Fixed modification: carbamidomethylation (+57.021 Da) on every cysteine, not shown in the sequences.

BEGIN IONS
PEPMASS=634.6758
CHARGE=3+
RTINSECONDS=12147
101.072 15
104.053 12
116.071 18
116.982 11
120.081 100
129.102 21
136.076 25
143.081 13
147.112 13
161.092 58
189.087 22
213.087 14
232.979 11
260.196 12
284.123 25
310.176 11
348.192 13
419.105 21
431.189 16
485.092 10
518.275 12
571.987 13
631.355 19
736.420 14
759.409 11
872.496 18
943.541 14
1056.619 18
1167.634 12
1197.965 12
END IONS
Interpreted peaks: imm(Q) = 101.072, imm(F) = 120.081, y1-H2O = 129.102, imm(Y) = 136.076, y1 = 147.112, a2 = 161.092, b2 = 189.087, internal PD = 213.087, internal PDA = 284.123, y2 = 310.176, internal PDAF = 431.189, y4 = 518.275, y5 = 631.355, y6 = 759.409, y7 = 872.496, y8 = 943.541, y9 = 1056.619
Candidates, best first:
* TSPDAFVQLALQLAHYK	99%
Modifications: none | Elemental formula: C88H136N22O25 | Calculated mass: 1901.0047 Da | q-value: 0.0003 | From protein: Carnitine O-palmitoyltransferase 1, liver isoform (CPT1A, P50416) | Location: 564-580

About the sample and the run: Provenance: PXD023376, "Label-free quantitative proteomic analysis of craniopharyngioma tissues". This one is from Homo sapiens. Sample details: material: tumor tissue; clinical group: adamantinomatous craniopharyngioma. Enzyme used for proteolysis: trypsin. Instrument: Q Exactive Plus, HCD.